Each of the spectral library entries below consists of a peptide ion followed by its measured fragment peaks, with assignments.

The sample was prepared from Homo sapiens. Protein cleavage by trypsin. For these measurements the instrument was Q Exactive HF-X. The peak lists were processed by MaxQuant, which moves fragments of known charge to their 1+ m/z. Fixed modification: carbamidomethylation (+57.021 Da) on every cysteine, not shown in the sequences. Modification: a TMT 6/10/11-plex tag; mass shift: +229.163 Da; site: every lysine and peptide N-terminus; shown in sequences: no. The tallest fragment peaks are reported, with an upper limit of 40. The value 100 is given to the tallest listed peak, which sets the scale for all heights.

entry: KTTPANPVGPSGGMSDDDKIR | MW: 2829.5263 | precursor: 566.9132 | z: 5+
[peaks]
1699.948,100 1563.766,8(y13) 1545.832,22 1542.819,25 1527.808,2 1506.744,3(y12)
1409.693,5(y11) 1391.713,2 1386.699,2 1357.745,3 1340.745,2 1329.751,4
1322.658,2(y10) 1171.665,16 1143.670,10 1133.718,6 1071.659,38(b6) 1043.663,5(a6)
1026.635,3 957.615,11(b5) 938.557,2 929.621,3(a5) 875.519,2(y5) 789.525,7(b3)
763.921,2 763.402,7 736.398,2 645.462,2(y3) 529.289,4 518.308,2
469.781,11 455.784,10 388.249,2 343.210,5 326.183,4 235.120,3
230.171,8(intact tag) 175.119,12(y1) 169.134,2 159.092,3
Estimated probability: 99%

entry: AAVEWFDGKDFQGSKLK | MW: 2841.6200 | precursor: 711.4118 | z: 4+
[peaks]
2842.639,100(p) 2825.624,6 2686.514,84 2670.498,6 2667.492,6 2613.476,7
2542.435,5(y16) 2533.400,13 2528.387,11 2457.347,4 2372.329,5(y14) 2243.289,5(y13)
2057.208,5(y12) 1795.110,43(y10) 1638.989,24 1577.842,11(b10) 1380.829,4(y8) 1265.803,16(y7)
1110.685,4 1048.534,14(b7) 990.674,9(y5) 786.436,5(b5) 646.868,7 600.357,18(b4)
489.361,6(y2) 471.314,9(b3) 415.762,4 376.277,11(y1) 372.245,15(b2) 301.208,12(b1)
273.213,7(a1) 248.181,5 230.171,53(intact tag) 176.160,4 175.120,4 173.150,6
159.092,11(W immonium) 155.126,4 120.081,11(F immonium) 110.072,11
Estimated probability: 99%